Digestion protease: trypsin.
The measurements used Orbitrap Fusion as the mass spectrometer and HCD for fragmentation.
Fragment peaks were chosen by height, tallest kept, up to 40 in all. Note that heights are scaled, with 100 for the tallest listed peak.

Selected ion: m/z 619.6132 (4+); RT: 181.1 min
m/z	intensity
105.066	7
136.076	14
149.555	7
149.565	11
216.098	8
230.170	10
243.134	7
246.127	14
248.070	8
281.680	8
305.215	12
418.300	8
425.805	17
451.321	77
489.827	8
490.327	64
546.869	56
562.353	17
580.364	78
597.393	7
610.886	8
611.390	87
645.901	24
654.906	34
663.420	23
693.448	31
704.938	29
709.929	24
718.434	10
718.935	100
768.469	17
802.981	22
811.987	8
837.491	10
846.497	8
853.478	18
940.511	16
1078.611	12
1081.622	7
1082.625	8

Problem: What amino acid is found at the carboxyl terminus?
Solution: Lysine, K.

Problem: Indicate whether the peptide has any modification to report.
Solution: Yes. Present: a TMTpro tag on the N-terminus, a TMTpro tag on K2, carbamidomethylation on C10 and a TMTpro tag on K13.

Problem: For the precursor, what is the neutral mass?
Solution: Result 2474.424 Da; calc: (m/z − 1.00728) × 4.

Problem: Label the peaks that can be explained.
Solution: 451.32 y1 +K[+304.2071]; 580.36 y2 +E; 693.45 y3 +L; 853.48 y4 +C[+57.0215]; 940.51 y5 +S; 418.30 b1 +[+304.2071]-L; 425.81 b2++ +K[+304.2071]; 490.33 b3++ +E; 546.87 b4++ +L; 611.39 b5++ +E; 654.91 b6++ +S; 718.94 b7++ +Q; 768.47 b8++ +V; 811.99 b9++ +S; 562.35 y2-H2O; 281.68 y2-H2O++; 645.90 b6-H2O++; 709.93 b7-H2O++; 802.98 b9-H2O++; 216.10 internal-SQ; 243.13 internal-EL; 248.07 internal-SC[+57.0215]; 305.22 tag ion

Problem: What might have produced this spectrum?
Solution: [+304.2071]-LK[+304.2071]ELESQVSC[+57.0215]LEK[+304.2071] [99%]

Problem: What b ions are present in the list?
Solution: b1, b2, b3, b4, b5, b6, b7, b8 and b9.

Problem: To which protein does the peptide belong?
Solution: Ribosome-binding protein 1 (Rrbp1, Q99PL5), residues 1189 to 1201.

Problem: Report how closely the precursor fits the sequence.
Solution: The calculated m/z is 619.6132, so the error is 0.0 ppm.

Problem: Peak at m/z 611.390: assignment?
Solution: Identity of m/z 611.390: b5++ - the first 5 residues (LKELE), charge 2+.